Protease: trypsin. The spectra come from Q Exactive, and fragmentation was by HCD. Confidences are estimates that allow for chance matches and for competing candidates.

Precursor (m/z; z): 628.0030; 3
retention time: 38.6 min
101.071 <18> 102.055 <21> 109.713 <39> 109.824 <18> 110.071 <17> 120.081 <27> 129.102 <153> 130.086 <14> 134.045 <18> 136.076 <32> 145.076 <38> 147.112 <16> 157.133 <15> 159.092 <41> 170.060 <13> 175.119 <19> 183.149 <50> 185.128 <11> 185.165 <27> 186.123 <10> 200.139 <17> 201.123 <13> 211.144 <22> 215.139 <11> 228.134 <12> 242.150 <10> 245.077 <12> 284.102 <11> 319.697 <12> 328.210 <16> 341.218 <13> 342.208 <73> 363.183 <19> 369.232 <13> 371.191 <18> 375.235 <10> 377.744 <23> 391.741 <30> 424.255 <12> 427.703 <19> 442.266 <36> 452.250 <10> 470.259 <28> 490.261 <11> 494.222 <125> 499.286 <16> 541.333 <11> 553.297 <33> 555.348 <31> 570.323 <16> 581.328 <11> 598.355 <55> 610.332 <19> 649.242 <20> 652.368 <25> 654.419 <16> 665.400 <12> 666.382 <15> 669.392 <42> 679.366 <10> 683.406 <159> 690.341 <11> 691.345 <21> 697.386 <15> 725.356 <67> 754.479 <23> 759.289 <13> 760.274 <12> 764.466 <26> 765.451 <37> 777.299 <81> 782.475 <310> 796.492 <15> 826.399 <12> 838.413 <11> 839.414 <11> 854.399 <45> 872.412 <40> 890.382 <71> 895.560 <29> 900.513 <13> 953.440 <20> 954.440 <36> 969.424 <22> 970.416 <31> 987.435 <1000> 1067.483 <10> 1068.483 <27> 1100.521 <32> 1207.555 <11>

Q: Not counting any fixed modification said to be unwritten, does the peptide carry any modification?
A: No, there is none to report.

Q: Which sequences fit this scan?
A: IAKEIQVIPLQRDDED
ID confidence: 0.99

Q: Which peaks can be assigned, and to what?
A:
134.045,y1+
649.242,y5+
777.299,y6+
890.382,y7+
987.435,y8+
494.222,y8++
1100.521,y9+
185.128,b2+
442.266,b4+
555.348,b5+
683.406,b6+
342.208,b6++
782.475,b7+
391.741,b7++
895.560,b8+
245.077,y2-H2O+
759.289,y6-H2O+
760.274,y6-NH3+
969.424,y8-H2O+
970.416,y8-NH3+
424.255,b4-H2O+
665.400,b6-H2O+
666.382,b6-NH3+
764.466,b7-H2O+
765.451,b7-NH3+
157.133,a2+
754.479,a7+
183.149,internal IP-CO
200.139,internal AK
211.144,internal IP
228.134,internal QV
242.150,internal IQ
341.218,internal IQV
371.191,internal EIQ
470.259,internal EIQV
499.286,internal KEIQ
610.332,internal PLQRD
725.356,internal PLQRDD
101.071,Imm-Q
102.055,Imm-E